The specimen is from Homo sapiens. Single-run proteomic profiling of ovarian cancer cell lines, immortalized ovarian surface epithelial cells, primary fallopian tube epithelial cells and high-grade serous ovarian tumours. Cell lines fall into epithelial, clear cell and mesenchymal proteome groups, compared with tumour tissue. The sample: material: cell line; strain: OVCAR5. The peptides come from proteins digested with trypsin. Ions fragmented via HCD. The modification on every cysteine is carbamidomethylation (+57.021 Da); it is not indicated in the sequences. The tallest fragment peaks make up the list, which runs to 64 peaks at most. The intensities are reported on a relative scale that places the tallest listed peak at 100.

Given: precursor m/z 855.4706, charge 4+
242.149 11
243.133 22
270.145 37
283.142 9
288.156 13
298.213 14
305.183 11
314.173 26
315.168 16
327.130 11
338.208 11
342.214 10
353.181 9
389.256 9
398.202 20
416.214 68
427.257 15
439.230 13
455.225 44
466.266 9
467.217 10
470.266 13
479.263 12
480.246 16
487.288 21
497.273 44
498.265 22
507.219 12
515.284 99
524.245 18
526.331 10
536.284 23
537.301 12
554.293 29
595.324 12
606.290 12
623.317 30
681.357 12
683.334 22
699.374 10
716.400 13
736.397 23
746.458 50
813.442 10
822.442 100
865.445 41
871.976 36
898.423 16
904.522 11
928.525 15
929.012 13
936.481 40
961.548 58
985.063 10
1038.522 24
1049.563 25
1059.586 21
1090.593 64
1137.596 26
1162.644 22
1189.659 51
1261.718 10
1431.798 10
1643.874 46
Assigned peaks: y3 389.256 | y6 746.458 | y8 904.522 | y9 961.548 | y10 1090.593 | y11 1189.659 | y14 1431.798 | y14++ 716.400 | y16 1643.874 | y16++ 822.442 | y17++ 871.976 | y18++ 928.525 | y19++ 985.063 | b3 288.156 | b4 416.214 | b5 515.284 | b7 699.374 | b11 1038.522 | b12 1137.596 | y16-H2O++ 813.442 | b3-H2O 270.145 | b4-H2O 398.202 | b5-H2O 497.273 | b7-H2O 681.357 | a5 487.288 | internal IE 243.133 | internal PAN 283.142 | internal ALL 298.213 | internal IEA 314.173 | internal SVQ 315.168 | internal PDGG 327.130 | internal GGKV 342.214 | internal PSPA 353.181 | internal IEAL 427.257 | internal PANGV 439.230 | internal PDGGK 455.225 | internal PSPANG 524.245 | internal PDGGKV 554.293
Potential peptides:
#1 TSVQVPSPANGVIEALLVPDGGKVEGGTPLFTLR, 0.99
PTMs: none | Elemental formula: C153H252N40O48 | Theoretical neutral mass: 3417.8508 Da | Bond coverage: 17 of 33 | Source protein: Dihydrolipoyllysine-residue succinyltransferase component of 2-oxoglutarate dehydrogenase complex, mitochondrial (DLST, P36957) | Residues: 111-144 | Order not shown by the fragments: T1-V3, P6-S7, P8-G11, I13-A15, P19-D20, G21-K23, G27-T28, P29-F31, T32-R34